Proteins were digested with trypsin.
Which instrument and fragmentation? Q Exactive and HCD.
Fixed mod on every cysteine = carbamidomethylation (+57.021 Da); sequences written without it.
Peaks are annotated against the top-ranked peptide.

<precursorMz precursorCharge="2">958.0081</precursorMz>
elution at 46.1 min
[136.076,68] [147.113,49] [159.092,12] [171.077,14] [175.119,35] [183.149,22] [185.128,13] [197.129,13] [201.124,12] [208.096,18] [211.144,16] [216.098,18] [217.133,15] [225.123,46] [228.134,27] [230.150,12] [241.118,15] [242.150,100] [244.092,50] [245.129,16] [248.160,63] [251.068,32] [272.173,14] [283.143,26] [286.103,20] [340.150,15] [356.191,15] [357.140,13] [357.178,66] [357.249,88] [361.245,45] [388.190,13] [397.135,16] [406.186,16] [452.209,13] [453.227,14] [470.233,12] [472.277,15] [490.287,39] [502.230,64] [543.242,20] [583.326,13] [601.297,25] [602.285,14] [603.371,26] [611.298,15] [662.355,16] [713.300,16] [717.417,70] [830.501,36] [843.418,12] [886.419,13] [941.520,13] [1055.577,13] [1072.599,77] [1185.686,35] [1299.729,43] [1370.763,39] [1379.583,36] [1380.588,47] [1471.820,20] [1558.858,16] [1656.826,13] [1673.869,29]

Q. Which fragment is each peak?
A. b2 242.150; y9 1072.599; y6 717.417; b3 357.178; y2 248.160; int. QD 244.092; y1 147.113; b2-NH3 225.123; y3 361.245; y11 1299.729; y12 1370.763; y4 490.287; y7 830.501; y10 1185.686; y15 1673.869; int. NL 228.134; y5 603.371; y13 1471.820; int. QD-CO 216.098; y14 1558.858; int. LNQ 356.191; b3-NH3 340.150; y4-H2O 472.277; y9-NH3 1055.577; y8-NH3 941.520; y2-H2O 230.150; b8 843.418; int. NLNQ 470.233

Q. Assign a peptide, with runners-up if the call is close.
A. LQDSTANLNQLNLELTK
Confidence in the match: high

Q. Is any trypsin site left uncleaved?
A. No site was missed.

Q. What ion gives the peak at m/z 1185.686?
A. The m/z 1185.686 peak is y10, meaning the last 10 residues (LNQLNLELTK), charge 1+.

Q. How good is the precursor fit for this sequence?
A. The computed m/z is 958.0102; the error is therefore -2.2 ppm.

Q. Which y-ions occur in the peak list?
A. y1, y2, y3, y4, y5, y6, y7, y9, y10, y11, y12, y13, y14 and y15.